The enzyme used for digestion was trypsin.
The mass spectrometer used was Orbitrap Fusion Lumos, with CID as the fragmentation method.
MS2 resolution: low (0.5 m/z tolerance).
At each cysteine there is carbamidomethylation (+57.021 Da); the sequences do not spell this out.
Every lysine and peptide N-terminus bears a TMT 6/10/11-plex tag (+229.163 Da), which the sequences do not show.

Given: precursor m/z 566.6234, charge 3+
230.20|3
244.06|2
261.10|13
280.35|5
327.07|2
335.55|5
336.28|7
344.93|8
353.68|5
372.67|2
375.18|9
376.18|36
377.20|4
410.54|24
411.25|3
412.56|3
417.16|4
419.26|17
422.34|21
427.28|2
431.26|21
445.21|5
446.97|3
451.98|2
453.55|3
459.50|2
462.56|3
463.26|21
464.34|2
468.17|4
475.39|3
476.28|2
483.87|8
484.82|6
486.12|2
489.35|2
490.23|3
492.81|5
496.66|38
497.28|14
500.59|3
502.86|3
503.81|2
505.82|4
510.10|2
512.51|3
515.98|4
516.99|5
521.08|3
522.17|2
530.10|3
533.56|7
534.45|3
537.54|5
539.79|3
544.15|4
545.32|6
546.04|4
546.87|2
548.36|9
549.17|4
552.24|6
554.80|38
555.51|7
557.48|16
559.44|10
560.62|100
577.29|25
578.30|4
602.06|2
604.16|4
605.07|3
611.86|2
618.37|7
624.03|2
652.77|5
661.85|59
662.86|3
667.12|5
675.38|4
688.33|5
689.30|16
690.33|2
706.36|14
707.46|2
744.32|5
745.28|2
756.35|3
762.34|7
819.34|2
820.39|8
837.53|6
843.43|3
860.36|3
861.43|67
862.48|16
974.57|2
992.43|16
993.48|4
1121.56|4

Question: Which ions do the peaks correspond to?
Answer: y1 +K = 376.18 | y2 +S = 463.26 | y3 +N = 577.29 | y4 +E = 706.36 | b4 = 675.38 | b5 +S = 762.34 | b6 +V = 861.43 | b6 2+ = 431.26 | b7 +M = 992.43 | b7 2+ = 496.66 | b10 2+ +ENS = 661.85 | y2-H2O = 445.21 | y4-H2O = 688.33 | y4-NH3 = 689.30 | y5-NH3 = 820.39 | b6-H2O 2+ = 422.34 | y5 2+ or a2 = 419.26 | precursor-H2O 3+ = 560.62 | y1 iso1 = 377.20 | y2 iso1 = 464.34 | y3 iso1 = 578.30 | y4-NH3 iso1 = 690.33 | y4 iso1 = 707.46 | b6 iso1 = 862.48 | b7 iso1 = 993.48

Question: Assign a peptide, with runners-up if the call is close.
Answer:
* GCLDSVMENSK, 0.99

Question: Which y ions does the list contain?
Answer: y1, y2, y3 and y4.

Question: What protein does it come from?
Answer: Talin 1 (Tln1, G3V852), residues 1440 to 1450 (shared; other genes: 1).

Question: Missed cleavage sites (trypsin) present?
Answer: Zero.